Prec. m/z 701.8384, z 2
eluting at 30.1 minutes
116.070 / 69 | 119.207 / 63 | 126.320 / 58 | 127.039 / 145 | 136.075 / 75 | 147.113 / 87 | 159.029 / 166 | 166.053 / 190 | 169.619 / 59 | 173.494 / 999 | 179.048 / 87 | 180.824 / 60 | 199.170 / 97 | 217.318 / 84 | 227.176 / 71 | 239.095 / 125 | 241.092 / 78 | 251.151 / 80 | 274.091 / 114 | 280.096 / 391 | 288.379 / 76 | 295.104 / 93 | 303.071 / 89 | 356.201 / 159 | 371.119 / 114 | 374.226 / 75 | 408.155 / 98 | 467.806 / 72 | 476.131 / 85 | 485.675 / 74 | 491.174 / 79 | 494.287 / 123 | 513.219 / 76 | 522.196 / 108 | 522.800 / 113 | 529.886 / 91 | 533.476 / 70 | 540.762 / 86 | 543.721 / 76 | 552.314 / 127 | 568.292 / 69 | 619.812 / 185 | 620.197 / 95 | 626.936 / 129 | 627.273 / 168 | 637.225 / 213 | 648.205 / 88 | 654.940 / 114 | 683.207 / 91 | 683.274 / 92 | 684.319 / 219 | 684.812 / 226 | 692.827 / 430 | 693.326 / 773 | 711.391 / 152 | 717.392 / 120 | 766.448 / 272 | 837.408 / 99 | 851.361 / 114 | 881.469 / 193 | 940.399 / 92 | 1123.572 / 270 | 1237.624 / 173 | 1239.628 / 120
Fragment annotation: y1 +M[Oxidation] 166.053; y2 +N 280.096; y3 +Q 408.155; y4 +N 522.196; y5 +D 637.225; y7 +TL 851.361; b2 +IH 251.151; b5 +STL 552.314; b7 +TL 766.448; b8 +D 881.469; b10 +NQ 1123.572; b11 +N 1237.624; y5-NH3 620.197; precursor-H2O++ 692.827; precursor-NH3++ 693.326
Best match: IHSTLTLDNQNM[Oxidation]
Match confidence: 99%
Formula: C57H95N17O22S
Error: +4.6 ppm
Matched intensity: 37%
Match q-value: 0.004
Cleavage: one end was not made by the enzyme

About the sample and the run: Digest: trypsin. Spectra were recorded on Orbitrap Fusion using HCD fragmentation.